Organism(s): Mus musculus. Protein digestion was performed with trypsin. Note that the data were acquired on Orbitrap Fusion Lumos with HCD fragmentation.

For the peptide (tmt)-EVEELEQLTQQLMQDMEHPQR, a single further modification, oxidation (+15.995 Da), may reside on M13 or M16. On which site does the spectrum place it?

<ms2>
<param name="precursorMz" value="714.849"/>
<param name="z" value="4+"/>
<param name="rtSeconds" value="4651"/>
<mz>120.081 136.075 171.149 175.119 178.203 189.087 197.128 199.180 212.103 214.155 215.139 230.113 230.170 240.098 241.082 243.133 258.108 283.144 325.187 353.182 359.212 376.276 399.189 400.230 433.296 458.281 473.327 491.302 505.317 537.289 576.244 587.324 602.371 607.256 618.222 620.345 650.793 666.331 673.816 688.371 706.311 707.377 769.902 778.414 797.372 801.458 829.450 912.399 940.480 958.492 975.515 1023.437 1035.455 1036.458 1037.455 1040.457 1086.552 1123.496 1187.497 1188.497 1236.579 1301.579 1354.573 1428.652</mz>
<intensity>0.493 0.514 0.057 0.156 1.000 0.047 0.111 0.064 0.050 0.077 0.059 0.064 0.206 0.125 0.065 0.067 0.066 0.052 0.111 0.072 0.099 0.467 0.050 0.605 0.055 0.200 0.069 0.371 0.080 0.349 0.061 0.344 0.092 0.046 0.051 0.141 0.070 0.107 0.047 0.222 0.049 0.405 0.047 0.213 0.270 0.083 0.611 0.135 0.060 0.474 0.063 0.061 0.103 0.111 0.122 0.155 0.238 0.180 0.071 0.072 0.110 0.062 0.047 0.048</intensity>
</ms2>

Answer: M13 ((tmt)-EVEELEQLTQQLM(ox)QDMEHPQR). Agreement with y6 at 797.372, y7 at 912.399 and y8 at 1040.457 is found for M13 but not for M16.

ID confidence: 99%
Marked peaks: y1 175.119, y3 400.230, y4 537.289, y5 666.331, y6 797.372, y6^2+ 399.189, y7 912.399, y8 1040.457, y9 1187.497, y10^2+ 650.793, b1 359.212, b2 458.281, b3 587.324, b5 829.450, b6 958.492, b7 1086.552, y8-NH3 1023.437, y9-CH4SO 1123.496, y10-CH4SO 1236.579, y11-NH3^2+ 706.311, b6-H2O 940.480, a5 801.458, whole tag 230.170, y9 isotope 1188.497